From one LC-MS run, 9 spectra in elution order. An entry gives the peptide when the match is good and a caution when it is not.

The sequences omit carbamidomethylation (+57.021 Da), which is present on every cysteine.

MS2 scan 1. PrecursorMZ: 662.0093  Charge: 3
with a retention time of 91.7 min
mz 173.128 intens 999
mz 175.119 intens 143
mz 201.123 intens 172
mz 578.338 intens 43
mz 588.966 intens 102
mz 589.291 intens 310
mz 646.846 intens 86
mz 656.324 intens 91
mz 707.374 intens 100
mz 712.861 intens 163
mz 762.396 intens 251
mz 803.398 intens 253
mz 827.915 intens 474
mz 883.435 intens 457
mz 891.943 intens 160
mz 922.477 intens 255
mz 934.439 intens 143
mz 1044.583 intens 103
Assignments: 173.128 (a2); 175.119 (y1); 201.123 (b2); 712.861 (y12^2); 762.396 (y13^2); 827.915 (y14^2); 883.435 (y15-17^2); 891.943 (y15^2); 1044.583 (y9)
Best match: SLQMVDQHGKSENQLLR picked at isotope +1, 0.50; or SLQMVDQHGKTDNQLLR picked at isotope +1, 0.40
Another sequence also explains some of the peaks.
Observed mass: 1983.006 Da (M+1 peak)

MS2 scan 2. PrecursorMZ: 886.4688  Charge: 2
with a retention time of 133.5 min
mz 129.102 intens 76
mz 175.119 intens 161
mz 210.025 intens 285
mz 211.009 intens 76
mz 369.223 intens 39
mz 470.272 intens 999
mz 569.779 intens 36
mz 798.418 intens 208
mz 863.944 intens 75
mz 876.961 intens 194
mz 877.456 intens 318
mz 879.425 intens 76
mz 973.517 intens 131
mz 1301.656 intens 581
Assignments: 175.119 (y1); 369.223 (y3); 470.272 (y4); 798.418 (y7); 876.961 (parent-18^2); 877.456 (parent-17^2); 973.517 (b8); 1301.656 (b11)
Best match: IYLHAFLDGRDTPPR picked at isotope +1, 0.90
PTMs: none
Observed mass: 1770.923 Da (M+1 peak)

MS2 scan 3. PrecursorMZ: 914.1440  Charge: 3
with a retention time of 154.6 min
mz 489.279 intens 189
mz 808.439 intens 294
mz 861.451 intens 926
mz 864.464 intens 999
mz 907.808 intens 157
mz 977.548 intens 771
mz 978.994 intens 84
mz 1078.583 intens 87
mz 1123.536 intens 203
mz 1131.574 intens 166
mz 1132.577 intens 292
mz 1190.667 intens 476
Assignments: 489.279 (y9^2); 808.439 (y15^2); 861.451 (y24^3); 864.464 (y8); 907.808 (parent-17^3); 977.548 (y9); 1123.536 (b11); 1131.574 (b22-18^2); 1190.667 (y11)
Best match: GVPVCAHMGLTPQTVNVLGGYKVQGR picked at isotope +2, 0.60; or another sequence or form, 0.40
Observed mass: 2739.410 Da (M+2 peak)

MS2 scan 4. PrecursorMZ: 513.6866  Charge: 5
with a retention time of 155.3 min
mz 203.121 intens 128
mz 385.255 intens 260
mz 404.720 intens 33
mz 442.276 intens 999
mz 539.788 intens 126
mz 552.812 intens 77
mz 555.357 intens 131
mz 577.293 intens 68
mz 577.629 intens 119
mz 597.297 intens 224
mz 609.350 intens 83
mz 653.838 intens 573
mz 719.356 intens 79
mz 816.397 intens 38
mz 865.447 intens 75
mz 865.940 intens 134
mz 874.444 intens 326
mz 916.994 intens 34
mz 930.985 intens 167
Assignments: 385.255 (y3); 442.276 (y4); 555.357 (y5); 865.447 (b16-18^2); 874.444 (b16^2); 930.985 (b17^2)
Best match: ELQATSHRPLLHYSGGLFIGPIR picked at isotope +2, 0.60; or another sequence or form, 0.40
Observed mass: 2563.397 Da (M+2 peak)

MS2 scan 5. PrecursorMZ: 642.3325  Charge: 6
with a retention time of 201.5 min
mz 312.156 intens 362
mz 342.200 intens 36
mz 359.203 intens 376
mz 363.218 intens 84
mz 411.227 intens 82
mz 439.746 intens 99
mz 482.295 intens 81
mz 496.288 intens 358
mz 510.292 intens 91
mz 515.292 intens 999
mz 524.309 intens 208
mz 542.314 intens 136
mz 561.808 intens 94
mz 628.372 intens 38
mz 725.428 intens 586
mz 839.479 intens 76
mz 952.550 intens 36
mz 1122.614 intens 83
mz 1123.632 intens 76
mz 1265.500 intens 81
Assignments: 312.156 (int. PVD); 359.203 (y3); 363.218 (y7^2); 411.227 (int. PVDV); 439.746 (b9^2); 496.288 (b10^2); 510.292 (int. PVDVV); 515.292 (y5); 561.808 (b11^2); 628.372 (y6); 725.428 (y7); 839.479 (y8); 952.550 (y9); 1122.614 (b11)
Best match: HGNKGVVSVIMPVEDMPHDANGTPVDVVLNPLGVPSR picked at isotope +2, 0.45; or HGNKGVVSVIMPVEDMPHDAN(+0.98)GTPVDVVLNPLGVPSR picked at isotope +1, 0.40
Either deamidation, or the instrument picked a heavier isotope.
Observed mass: 3847.951 Da (M+2 peak)

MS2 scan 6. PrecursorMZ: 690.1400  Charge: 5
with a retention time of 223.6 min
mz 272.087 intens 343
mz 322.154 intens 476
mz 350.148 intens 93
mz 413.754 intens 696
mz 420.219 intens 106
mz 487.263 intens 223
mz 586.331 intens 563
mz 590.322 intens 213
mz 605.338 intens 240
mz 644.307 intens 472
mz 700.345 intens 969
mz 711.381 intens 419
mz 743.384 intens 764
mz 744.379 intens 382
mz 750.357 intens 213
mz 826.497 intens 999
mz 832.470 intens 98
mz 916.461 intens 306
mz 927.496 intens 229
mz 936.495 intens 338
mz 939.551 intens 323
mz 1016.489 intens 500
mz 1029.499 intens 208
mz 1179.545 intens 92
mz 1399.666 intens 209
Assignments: 420.219 (b8-17^2); 644.307 (b6); 700.345 (y13^2); 711.381 (y7); 743.384 (b7); 927.496 (b9); 1399.666 (y13)
Best match: GRAFPDVLAEAQALGYAEADPTFDVEGIDAAHK picked at isotope +2, 0.60; or another sequence or form, 0.40
Observed mass: 3445.664 Da (M+2 peak)

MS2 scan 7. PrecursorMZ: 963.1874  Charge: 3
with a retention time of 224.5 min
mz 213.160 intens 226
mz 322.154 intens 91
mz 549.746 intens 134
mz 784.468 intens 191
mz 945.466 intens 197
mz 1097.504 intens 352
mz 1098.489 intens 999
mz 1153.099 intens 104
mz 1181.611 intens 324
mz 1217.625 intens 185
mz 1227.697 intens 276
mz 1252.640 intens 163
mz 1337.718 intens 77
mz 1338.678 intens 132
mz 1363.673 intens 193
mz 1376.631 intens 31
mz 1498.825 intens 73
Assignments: 213.160 (b2); 1153.099 (y21^2); 1181.611 (y22^2); 1252.640 (y24^2)
Best match: IVVAAAGFQEEDLDLQVEKGVLTVTGGK picked at isotope +1, 0.60; or another sequence or form, 0.40
Observed mass: 2886.540 Da (M+1 peak)

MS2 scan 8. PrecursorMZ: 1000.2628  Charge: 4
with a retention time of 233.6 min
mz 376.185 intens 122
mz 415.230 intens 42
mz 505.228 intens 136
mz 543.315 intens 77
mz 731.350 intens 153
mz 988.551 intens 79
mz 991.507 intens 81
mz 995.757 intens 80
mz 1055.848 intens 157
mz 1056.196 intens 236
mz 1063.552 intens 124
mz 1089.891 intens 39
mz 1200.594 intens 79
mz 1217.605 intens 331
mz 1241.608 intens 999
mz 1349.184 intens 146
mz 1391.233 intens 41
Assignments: 415.230 (y4); 731.350 (y7); 991.507 (y9); 995.757 (parent-18^4); 1089.891 (b28^3); 1200.594 (y11-17); 1217.605 (y11); 1391.233 (b24^2)
Best match: LM(+15.99)LSLLDRPYEWHPVDILKGGTETPEFLAMNPNGK, 0.40; or LMLSLLGRPYEWHPVDILKGETETPEFLAMNPNGK picked at isotope +2, 0.20; or another sequence or form, 0.40
Another sequence also explains some of the peaks.
Observed mass: 3997.022 Da

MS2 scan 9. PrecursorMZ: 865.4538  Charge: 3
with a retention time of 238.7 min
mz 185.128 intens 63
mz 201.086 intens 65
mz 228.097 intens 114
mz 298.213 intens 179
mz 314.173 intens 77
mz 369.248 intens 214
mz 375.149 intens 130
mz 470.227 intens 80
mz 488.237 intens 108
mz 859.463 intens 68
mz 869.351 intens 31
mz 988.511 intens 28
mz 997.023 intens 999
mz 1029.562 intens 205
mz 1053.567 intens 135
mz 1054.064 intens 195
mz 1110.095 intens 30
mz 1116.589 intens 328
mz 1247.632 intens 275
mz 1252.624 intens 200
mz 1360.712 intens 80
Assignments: 185.128 (int. AL); 201.086 (int. AE); 228.097 (b3-18); 314.173 (int. AEL); 375.149 (b4); 470.227 (b5-18); 488.237 (b5); 859.463 (parent-17^3); 988.511 (y19-17^2); 997.023 (y19^2); 1053.567 (y20^2); 1054.064 (y20^2 M+1); 1110.095 (y21^2); 1252.624 (y12)
Best match: SSAELLPALQAFIGKDGTVSAFENK picked at isotope +1, 0.60; or another sequence or form, 0.40
Observed mass: 2593.340 Da (M+1 peak)

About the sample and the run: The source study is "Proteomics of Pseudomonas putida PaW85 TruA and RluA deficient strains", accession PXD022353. Source organism: Pseudomonas putida KT2440. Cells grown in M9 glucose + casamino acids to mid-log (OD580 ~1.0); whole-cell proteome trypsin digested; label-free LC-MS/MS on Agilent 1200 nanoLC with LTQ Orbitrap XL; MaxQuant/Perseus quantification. The proteins were cleaved with trypsin. MS used: LTQ Orbitrap XL.